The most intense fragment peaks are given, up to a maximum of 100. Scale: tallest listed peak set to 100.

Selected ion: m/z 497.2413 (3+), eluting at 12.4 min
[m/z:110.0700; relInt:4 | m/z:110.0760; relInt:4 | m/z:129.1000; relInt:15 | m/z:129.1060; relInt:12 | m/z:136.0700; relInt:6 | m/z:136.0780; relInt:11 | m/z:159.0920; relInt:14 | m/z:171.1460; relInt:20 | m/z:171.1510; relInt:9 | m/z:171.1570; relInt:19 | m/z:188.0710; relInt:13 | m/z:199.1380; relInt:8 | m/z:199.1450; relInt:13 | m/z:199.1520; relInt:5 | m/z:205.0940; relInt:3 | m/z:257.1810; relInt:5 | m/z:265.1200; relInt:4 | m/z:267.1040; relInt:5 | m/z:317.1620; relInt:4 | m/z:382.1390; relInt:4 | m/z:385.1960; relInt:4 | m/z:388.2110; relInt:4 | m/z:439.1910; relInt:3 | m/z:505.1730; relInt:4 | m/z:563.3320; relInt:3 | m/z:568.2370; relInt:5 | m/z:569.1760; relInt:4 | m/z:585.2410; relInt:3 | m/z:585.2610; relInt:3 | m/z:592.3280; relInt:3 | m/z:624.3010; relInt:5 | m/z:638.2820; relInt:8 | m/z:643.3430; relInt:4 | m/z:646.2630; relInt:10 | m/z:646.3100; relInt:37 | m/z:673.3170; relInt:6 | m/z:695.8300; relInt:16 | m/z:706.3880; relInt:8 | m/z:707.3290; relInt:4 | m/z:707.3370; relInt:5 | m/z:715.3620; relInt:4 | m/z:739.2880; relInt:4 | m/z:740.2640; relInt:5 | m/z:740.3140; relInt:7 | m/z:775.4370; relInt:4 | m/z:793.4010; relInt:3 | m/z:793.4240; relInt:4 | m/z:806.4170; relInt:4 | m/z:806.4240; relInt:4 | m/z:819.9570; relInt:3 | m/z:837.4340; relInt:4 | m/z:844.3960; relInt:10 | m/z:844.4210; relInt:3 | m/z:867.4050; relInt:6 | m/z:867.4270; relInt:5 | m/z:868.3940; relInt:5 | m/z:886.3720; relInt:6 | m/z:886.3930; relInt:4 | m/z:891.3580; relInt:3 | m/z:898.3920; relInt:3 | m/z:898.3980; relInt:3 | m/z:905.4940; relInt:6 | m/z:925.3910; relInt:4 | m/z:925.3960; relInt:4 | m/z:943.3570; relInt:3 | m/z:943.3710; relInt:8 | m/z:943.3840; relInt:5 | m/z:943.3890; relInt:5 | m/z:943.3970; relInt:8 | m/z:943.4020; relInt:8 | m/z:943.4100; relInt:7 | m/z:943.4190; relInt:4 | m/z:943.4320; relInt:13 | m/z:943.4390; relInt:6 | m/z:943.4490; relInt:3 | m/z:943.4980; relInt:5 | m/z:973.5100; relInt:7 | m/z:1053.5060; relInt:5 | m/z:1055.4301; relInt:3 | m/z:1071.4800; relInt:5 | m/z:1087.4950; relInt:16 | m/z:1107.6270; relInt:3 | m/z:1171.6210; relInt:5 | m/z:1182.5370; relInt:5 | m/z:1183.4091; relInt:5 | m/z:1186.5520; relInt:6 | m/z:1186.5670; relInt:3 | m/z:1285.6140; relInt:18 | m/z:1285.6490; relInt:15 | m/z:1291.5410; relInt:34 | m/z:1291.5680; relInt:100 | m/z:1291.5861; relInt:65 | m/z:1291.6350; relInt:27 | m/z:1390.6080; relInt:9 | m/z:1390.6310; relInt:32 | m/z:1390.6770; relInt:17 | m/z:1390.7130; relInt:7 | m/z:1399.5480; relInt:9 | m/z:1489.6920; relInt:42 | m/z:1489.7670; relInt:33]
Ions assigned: 205.0940 y1+, 585.2410 y4+, 886.3720 y7+, 943.3890 y8+, 1071.4800 y9+, 1291.5680 y11+, 1390.6310 y12+, 695.8300 y12++, 199.1450 b2+, 905.4940 b9+, 1285.6140 b12+, 925.3910 y8-H2O+, 171.1510 a2+, 1489.6920 precursor+, 382.1390 internal DHE, 439.1910 internal SVDH, 110.0700 immonium H, 136.0780 immonium Y, 159.0920 immonium W
Assignment: VVGYKGSVDHENW [99%]
Modifications: none | Formula: C67H96N18O21 | Theoretical neutral mass: 1488.6997 Da | Precursor error: +1.6 ppm | Backbone bonds with an ion: 7 of 12 | Organism: Homo sapiens | Observed mass: 1488.702 Da

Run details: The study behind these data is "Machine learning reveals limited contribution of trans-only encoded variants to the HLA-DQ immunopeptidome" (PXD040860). Material from Homo sapiens was analysed. Take into account that no protease digestion was applied to these peptides. Acquisition was done on TripleTOF 5600.